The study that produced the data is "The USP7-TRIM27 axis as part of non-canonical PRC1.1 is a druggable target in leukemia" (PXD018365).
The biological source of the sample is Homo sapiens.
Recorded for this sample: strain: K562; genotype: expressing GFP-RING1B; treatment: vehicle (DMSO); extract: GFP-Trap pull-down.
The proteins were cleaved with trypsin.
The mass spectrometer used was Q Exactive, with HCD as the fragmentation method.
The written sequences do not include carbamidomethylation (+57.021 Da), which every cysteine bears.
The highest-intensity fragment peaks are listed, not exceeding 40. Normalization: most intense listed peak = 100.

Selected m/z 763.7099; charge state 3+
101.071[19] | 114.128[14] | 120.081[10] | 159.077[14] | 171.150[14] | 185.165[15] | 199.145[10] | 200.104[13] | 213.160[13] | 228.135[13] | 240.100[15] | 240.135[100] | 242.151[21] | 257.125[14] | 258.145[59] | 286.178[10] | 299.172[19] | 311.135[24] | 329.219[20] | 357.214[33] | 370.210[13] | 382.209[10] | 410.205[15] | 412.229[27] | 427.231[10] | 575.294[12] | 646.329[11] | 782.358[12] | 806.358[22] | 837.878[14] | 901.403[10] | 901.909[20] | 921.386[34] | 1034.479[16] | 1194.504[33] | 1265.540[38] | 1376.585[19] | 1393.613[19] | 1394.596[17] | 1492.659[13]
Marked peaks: 412.229 [y3], 575.294 [y4], 646.329 [y5], 806.358 [y6], 921.386 [y7], 1034.479 [y8], 1194.504 [y9], 1265.540 [y10], 1393.613 [y11], 1492.659 [y12], 782.358 [y13++], 159.077 [b2], 258.145 [b3], 357.214 [b4], 1376.585 [y11-NH3], 837.878 [y14-NH3++], 901.403 [y15-H2O++], 901.909 [y15-NH3++], 240.135 [b3-H2O], 329.219 [a4], 171.150 [internal-VV-CO], 185.165 [internal-VL-CO], 199.145 [internal-VV], 200.104 [internal-QA], 213.160 [internal-VL], 228.135 [internal-VQ], 242.151 [internal-LQ], 257.125 [internal-QQ], 286.178 [internal-SVV], 299.172 [internal-QAV], 370.210 [internal-LQQ], 427.231 [internal-QQAV], 101.071 [imm(Q)]
ID: ASVVLQQAVQACIDCAYHQK [99%]
Precursor error: +1.6 ppm; Intensity explained: 87%; Cleavages seen: 14 of 19; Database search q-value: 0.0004; Order not fixed by the main ion series: A1-S2, L5-Q7, H18-K20